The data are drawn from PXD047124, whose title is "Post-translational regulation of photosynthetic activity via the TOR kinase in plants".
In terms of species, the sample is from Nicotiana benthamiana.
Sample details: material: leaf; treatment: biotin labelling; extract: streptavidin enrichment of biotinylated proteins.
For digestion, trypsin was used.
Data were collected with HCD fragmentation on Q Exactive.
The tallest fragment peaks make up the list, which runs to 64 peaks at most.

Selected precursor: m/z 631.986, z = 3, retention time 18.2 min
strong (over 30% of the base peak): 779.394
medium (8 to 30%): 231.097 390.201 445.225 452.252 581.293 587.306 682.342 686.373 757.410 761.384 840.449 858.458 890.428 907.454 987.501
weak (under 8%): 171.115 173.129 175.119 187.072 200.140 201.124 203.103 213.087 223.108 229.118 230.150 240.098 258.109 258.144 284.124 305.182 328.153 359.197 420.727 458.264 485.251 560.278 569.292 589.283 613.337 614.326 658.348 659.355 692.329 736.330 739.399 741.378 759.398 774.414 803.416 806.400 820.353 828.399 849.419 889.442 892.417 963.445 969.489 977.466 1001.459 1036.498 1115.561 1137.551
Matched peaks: 305.182 -> y3, 452.252 -> y4, 581.293 -> y5, 682.342 -> y6, 779.394 -> y7, 390.201 -> y7 2+, 907.454 -> y8, 1036.498 -> y9, 1137.551 -> y10, 230.150 -> b2, 359.197 -> b3, 458.264 -> b4, 587.306 -> b5, 686.373 -> b6, 757.410 -> b7, 858.458 -> b8, 987.501 -> b9, 1115.561 -> b10, 200.140 -> y2-H2O, 201.124 -> y2-NH3, 761.384 -> y7-H2O, 889.442 -> y8-H2O, 890.428 -> y8-NH3, 445.225 -> y8-H2O 2+, 569.292 -> b5-H2O, 739.399 -> b7-H2O, 840.449 -> b8-H2O, 420.727 -> b8-H2O 2+, 969.489 -> b9-H2O, 485.251 -> b9-H2O 2+, 203.103 -> internal TE-CO, 213.087 -> internal TE-H2O, 229.118 -> internal EV, 231.097 -> internal TE, 240.098 -> internal EQ-H2O, 258.109 -> internal EQ, 258.144 -> internal KE, 328.153 -> internal PTE
Top candidate: TKEVEVATEQPTEFSAK
Confidence: confident, 99%
Lower-ranked matches: -
Mods: none | Monoisotopic mass: 1892.9367 Da | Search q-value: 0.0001